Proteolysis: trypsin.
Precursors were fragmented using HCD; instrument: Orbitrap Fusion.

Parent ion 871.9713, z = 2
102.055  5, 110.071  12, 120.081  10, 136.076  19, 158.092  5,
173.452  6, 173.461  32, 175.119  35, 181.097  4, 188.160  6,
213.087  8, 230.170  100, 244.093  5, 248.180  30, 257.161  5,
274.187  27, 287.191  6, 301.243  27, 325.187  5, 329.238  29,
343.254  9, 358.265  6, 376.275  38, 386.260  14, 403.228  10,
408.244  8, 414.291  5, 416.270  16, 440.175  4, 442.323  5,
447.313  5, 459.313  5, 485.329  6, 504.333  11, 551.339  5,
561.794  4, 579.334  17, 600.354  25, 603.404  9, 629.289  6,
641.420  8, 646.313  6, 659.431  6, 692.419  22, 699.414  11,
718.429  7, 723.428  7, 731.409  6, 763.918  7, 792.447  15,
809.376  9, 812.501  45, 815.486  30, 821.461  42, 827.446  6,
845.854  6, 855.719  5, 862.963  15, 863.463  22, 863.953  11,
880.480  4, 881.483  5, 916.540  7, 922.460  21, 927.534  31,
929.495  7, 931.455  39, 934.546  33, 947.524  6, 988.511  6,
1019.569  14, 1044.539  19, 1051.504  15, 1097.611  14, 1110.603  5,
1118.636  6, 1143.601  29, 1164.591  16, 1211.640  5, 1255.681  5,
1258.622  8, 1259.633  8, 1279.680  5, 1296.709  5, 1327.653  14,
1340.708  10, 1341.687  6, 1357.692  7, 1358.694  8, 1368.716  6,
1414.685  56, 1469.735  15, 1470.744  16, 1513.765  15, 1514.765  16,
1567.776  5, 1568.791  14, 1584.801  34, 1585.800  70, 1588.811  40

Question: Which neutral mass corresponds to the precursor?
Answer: M = (m/z − 1.00728) × 2 = 1741.928 Da.

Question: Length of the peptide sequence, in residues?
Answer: The peptide is 12 residues long.

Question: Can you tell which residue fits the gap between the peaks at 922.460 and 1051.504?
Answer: The gap equals 129.044 and corresponds to glutamate (E), which has a residue mass of 129.043.

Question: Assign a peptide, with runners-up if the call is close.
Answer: (+229.16)-VSYLEIYNEEVR 90%

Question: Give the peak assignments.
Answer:
  102.055 imm(E)
  136.076 imm(Y)
  158.092 y(1)-NH3
  175.119 y(1)
  230.170 tag ion
  257.161 y(2)-NH3
  274.187 y(2)
  301.243 a(1)
  329.238 b(1)
  403.228 y(3)
  416.270 b(2)
  551.339 a(3)
  579.334 b(3)
  629.289 y(5)-NH3
  646.313 y(5)
  692.419 b(4)
  809.376 y(6)
  821.461 b(5)
  862.963 precursor-H2O++
  863.463 precursor-H2O++ isotope
  916.540 b(6)-H2O
  922.460 y(7)
  934.546 b(6)
  1051.504 y(8)
  1097.611 b(7)
  1164.591 y(9)
  1211.640 b(8)
  1327.653 y(10)
  1414.685 y(11)
  1469.735 b(10)
  1470.744 b(10) isotope
  1568.791 b(11)